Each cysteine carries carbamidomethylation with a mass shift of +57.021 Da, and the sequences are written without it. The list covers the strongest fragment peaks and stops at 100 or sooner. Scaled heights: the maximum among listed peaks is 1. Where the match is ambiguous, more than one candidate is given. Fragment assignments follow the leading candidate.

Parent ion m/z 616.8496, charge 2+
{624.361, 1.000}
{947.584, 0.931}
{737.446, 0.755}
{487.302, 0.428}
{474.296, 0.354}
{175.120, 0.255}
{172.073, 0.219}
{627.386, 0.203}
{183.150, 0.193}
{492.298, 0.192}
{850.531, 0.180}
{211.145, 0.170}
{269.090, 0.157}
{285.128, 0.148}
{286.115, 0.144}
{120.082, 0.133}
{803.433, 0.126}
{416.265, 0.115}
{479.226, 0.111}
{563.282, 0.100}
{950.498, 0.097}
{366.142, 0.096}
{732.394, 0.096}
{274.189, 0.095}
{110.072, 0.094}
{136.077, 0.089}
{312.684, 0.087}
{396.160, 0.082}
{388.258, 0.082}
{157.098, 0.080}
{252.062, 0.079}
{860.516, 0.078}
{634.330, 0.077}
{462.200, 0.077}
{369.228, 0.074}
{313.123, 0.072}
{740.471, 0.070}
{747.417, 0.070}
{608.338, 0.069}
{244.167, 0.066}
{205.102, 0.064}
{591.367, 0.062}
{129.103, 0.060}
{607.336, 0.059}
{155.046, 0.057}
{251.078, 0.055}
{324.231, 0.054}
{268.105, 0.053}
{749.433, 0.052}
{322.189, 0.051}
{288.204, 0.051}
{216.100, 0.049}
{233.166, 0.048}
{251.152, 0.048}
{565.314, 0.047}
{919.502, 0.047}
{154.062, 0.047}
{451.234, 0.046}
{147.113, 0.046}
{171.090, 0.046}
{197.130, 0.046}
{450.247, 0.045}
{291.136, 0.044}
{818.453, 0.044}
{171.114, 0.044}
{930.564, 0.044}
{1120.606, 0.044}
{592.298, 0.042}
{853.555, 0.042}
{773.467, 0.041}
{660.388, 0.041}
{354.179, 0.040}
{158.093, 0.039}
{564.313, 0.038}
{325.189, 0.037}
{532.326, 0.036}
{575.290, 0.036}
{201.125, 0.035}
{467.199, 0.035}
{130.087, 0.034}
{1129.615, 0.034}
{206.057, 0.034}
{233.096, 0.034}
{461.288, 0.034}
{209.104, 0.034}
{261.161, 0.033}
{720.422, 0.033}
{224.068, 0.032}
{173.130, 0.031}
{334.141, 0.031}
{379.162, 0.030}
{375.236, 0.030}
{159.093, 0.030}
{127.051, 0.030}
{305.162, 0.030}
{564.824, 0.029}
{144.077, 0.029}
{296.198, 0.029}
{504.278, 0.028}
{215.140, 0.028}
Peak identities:
- 110.072: imm(H)
- 144.077: a2
- 154.062: b2-H2O
- 155.046: b2-NH3
- 158.093: y1-NH3
- 172.073: b2
- 175.120: y1
- 183.150: PL-CO internal
- 209.104: HA internal
- 211.145: PL internal
- 251.152: LH internal
- 268.105: b3-H2O
- 269.090: b3-NH3
- 286.115: b3
- 288.204: y2
- 312.684: y5^2+
- 322.189: LHA internal
- 324.231: PLL internal
- 325.189: NPL internal
- 366.142: b4-NH3
- 369.228: y6^2+
- 416.265: y3
- 450.247: LHAQ internal
- 461.288: PLLH internal
- 474.296: y8^2+
- 479.226: b5-NH3
- 487.302: y4
- 532.326: PLLHA internal
- 607.336: y5-NH3
- 608.338: p-NH3^2+
- 624.361: y5
- 660.388: PLLHAQ internal
- 720.422: y6-NH3
- 737.446: y6
- 850.531: y7
- 930.564: y8-NH3
- 947.584: y8
Putative IDs:
  NGNPLLHAQLR - 0.99
Mods: none
Elemental formula: C53H89N19O15
Monoisotopic mass: 1231.6786 Da
Precursor error: +4.9 ppm
Explained intensity: 62%
Organism: Homo sapiens
Neutral mass: 1231.685 Da
Residues whose order the peaks leave open: N1-G2

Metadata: Source species: Homo sapiens. The fragments were produced by HCD.